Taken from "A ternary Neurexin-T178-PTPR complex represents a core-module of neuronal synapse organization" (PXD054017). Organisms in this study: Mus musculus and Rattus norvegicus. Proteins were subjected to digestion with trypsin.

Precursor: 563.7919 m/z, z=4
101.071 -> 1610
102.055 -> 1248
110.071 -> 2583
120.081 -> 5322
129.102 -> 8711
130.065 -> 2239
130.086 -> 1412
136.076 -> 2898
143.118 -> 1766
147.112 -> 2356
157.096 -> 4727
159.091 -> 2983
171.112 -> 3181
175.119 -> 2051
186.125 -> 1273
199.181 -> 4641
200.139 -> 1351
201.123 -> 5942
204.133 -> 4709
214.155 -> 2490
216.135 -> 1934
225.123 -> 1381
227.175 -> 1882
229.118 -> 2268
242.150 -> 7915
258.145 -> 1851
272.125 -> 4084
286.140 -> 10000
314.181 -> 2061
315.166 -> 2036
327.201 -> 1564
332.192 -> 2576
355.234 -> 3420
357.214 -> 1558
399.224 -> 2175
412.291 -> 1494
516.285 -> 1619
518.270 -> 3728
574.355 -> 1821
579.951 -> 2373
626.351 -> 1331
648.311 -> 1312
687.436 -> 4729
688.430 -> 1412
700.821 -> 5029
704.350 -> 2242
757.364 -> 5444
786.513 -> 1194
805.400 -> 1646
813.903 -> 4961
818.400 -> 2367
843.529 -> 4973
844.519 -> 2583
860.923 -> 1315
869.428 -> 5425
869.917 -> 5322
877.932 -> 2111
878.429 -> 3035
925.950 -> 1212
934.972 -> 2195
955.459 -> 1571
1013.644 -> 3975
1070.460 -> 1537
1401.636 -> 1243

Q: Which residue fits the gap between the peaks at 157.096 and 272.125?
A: The spacing comes out at 115.029. That corresponds to aspartate (D), residue mass 115.027.

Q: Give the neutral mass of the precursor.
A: Neutral mass = 4 × (m/z − 1.00728) = 2251.138 Da.

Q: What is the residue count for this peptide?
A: 19 residues in total.

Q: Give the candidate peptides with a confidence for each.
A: VGDIIQIISKDDHNWWQGK, probability 99%

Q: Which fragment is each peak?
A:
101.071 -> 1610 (immonium Q)
102.055 -> 1248 (unknown)
110.071 -> 2583 (immonium H)
120.081 -> 5322 (unknown)
129.102 -> 8711 (a2)
130.065 -> 2239 (unknown)
130.086 -> 1412 (y1-NH3)
136.076 -> 2898 (unknown)
143.118 -> 1766 (unknown)
147.112 -> 2356 (y1)
157.096 -> 4727 (b2)
159.091 -> 2983 (immonium W)
171.112 -> 3181 (unknown)
175.119 -> 2051 (unknown)
186.125 -> 1273 (y2-H2O)
199.181 -> 4641 (II-CO internal)
200.139 -> 1351 (unknown)
201.123 -> 5942 (IS internal)
204.133 -> 4709 (y2)
214.155 -> 2490 (IQ-CO internal)
216.135 -> 1934 (SK internal)
225.123 -> 1381 (unknown)
227.175 -> 1882 (II internal)
229.118 -> 2268 (DI internal)
242.150 -> 7915 (IQ internal)
258.145 -> 1851 (unknown)
272.125 -> 4084 (b3)
286.140 -> 10000 (GDI internal)
314.181 -> 2061 (y3-H2O)
315.166 -> 2036 (y3-NH3)
327.201 -> 1564 (unknown)
332.192 -> 2576 (y3)
355.234 -> 3420 (IIQ internal)
357.214 -> 1558 (unknown)
399.224 -> 2175 (GDII internal)
412.291 -> 1494 (unknown)
516.285 -> 1619 (unknown)
518.270 -> 3728 (y4)
574.355 -> 1821 (unknown)
579.951 -> 2373 (unknown)
626.351 -> 1331 (b6)
648.311 -> 1312 (unknown)
687.436 -> 4729 (unknown)
688.430 -> 1412 (unknown)
700.821 -> 5029 (y11²⁺)
704.350 -> 2242 (y5)
757.364 -> 5444 (y12²⁺)
786.513 -> 1194 (unknown)
805.400 -> 1646 (y13-NH3²⁺)
813.903 -> 4961 (y13²⁺)
818.400 -> 2367 (y6)
843.529 -> 4973 (unknown)
844.519 -> 2583 (unknown)
860.923 -> 1315 (unknown)
869.428 -> 5425 (y14-NH3²⁺)
869.917 -> 5322 (unknown)
877.932 -> 2111 (y14²⁺)
878.429 -> 3035 (y14²⁺ M+1)
925.950 -> 1212 (y15-NH3²⁺)
934.972 -> 2195 (unknown)
955.459 -> 1571 (y7)
1013.644 -> 3975 (unknown)
1070.460 -> 1537 (unknown)
1401.636 -> 1243 (unknown)

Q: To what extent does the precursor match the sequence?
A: Expected m/z 563.7919; deviation 0.0 ppm.

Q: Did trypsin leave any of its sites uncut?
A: Uncut after K10; total 1.

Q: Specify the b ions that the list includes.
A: b2, b3 and b6.